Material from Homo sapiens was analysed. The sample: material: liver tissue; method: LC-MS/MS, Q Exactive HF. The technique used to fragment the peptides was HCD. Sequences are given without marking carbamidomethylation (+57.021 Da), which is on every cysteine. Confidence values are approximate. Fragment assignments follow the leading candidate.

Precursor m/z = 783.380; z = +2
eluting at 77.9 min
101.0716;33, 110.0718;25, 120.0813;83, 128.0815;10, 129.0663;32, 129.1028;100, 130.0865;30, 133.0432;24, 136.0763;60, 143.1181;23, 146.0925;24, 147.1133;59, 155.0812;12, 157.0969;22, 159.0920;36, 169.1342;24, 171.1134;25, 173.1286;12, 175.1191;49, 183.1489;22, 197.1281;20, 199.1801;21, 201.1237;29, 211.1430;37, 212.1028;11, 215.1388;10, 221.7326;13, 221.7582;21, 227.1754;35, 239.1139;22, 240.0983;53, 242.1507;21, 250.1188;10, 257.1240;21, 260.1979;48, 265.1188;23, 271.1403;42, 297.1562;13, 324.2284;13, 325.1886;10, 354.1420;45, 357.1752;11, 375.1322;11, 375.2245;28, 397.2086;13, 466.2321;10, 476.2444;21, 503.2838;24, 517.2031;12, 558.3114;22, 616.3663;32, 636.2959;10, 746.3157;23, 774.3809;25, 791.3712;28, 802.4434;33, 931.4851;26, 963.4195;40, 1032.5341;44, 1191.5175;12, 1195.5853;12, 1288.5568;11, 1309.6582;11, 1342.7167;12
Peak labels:
ion	m/z
y1	147.1133
y2	260.1979
y3	375.2245
y4	503.2838
y5	616.3663
y6	802.4434
y7	931.4851
y8	1032.5341
y9	1195.5853
y10	1309.6582
b2	257.1240
y1-H2O	129.1028
y1-NH3	130.0865
b2-H2O	239.1139
b2-NH3	240.0983
b3-NH3	354.1420
b4-NH3	517.2031
b6-H2O	746.3157
b10-H2O	1288.5568
a1	101.0716
parent-H2O++	774.3809
LQ internal	242.1507
YT internal	265.1188
LQD internal	357.1752
immonium Y	136.0763
immonium W	159.0920
Peptide: QQNYTEWLQDLK (90%)
Modified residues: none | Chemical formula: C70H104N18O23 | Explained intensity: 50% | Bond coverage: 10 of 11 | From protein: Ribosome-binding protein 1 (RRBP1, Q9P2E9) | Residues: 1079-1090 | Taxon: Homo sapiens